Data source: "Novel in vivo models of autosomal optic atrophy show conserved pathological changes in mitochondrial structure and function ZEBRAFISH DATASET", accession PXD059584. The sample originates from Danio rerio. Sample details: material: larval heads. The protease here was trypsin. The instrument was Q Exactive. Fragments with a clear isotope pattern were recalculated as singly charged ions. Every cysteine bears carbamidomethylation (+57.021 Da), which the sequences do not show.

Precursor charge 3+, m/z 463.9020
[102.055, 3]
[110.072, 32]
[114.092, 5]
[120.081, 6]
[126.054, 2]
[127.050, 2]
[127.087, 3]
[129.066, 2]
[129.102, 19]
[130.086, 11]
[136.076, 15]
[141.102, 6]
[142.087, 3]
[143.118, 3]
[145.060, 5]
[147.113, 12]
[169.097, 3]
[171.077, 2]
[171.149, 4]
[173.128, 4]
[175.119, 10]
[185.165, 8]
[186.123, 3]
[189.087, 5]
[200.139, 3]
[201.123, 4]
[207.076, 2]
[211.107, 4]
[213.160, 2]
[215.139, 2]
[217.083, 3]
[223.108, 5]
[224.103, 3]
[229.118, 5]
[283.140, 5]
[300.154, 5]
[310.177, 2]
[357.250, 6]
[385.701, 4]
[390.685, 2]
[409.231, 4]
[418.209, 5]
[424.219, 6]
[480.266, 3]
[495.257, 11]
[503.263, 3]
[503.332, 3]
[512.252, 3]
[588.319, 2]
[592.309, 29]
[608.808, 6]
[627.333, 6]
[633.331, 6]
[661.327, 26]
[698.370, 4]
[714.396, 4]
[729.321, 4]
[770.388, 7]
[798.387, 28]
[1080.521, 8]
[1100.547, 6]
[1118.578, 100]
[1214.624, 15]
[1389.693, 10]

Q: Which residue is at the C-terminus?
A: Lysine (K).

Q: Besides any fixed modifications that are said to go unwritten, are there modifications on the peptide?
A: Yes, acetylation on the N-terminus.

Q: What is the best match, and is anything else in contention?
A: (ac)-VSRFEHPAGGYK (confidence 99%)

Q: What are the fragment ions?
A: 102.055 = imm E, 110.072 = imm H, 114.092 = a1, 120.081 = imm F, 129.102 = y1-18, 130.086 = y1-17, 136.076 = imm Y, 142.087 = b1, 147.113 = y1, 201.123 = a2, 211.107 = b2-18, 229.118 = b2, 283.140 = internal PAGG, 310.177 = y2, 424.219 = y4, 495.257 = y5, 512.252 = b9^2+, 592.309 = y6, 633.331 = a5, 661.327 = b5, 770.388 = a6, 798.387 = b6, 1080.521 = b10, 1389.693 = parent

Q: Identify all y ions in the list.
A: y1, y2, y4, y5 and y6.